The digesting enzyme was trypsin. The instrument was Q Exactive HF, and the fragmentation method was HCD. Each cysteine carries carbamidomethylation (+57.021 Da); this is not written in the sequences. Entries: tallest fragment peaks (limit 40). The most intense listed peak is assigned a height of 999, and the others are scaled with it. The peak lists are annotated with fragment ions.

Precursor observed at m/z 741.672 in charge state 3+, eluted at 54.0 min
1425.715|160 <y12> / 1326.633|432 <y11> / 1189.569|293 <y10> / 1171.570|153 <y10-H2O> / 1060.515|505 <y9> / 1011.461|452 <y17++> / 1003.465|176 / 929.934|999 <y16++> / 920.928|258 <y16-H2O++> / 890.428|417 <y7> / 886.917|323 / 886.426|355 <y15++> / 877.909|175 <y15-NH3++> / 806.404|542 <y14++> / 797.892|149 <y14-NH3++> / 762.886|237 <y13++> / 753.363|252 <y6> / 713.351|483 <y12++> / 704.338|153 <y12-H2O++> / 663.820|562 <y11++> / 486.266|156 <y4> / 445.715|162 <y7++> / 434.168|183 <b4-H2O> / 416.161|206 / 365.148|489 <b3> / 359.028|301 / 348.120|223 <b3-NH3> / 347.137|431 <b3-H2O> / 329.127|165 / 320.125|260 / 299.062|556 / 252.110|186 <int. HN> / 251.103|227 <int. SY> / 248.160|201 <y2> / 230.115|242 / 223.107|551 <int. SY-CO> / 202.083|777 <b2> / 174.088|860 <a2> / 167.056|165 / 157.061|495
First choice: NSYSCSVVHEGLHNH[Oxidation]HTTK
ID confidence: favoured, 65%